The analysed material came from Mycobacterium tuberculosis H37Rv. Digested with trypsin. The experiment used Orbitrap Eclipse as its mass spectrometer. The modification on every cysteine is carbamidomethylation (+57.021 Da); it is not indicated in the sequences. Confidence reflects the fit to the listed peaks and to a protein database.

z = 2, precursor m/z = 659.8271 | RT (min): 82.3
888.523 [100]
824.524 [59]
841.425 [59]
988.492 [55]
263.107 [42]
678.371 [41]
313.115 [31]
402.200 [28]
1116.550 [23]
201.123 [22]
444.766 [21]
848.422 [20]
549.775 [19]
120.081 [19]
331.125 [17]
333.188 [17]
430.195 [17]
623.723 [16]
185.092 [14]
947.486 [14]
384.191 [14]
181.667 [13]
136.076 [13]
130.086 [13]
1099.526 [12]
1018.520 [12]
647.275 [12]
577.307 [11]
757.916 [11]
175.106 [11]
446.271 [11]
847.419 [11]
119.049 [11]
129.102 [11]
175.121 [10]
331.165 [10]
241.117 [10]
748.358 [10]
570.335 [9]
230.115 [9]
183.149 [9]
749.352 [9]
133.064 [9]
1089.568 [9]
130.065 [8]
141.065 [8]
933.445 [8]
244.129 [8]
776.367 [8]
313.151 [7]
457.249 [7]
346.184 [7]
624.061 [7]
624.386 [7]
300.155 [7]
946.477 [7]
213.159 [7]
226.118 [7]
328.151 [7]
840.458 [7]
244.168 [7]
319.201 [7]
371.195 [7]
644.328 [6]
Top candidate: TTQFYTMLGTR
Chance of being right: 99%
Formula: C58H91N15O18S
Theoretical neutral mass: 1317.6387 Da
Cleavages seen: 8 of 10
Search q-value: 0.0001
Precursor neutral mass: 1317.640 Da
Annotated peaks:
120.08	immonium F
136.08	immonium Y
175.11	a2
175.12	y1
185.09	b2-18
313.15	b3-18
331.17	b3
333.19	y3
446.27	y4
549.78	y9-18^2+
577.31	y5
678.37	y6
841.43	y7
988.49	y8
1099.53	y9-17
1116.55	y9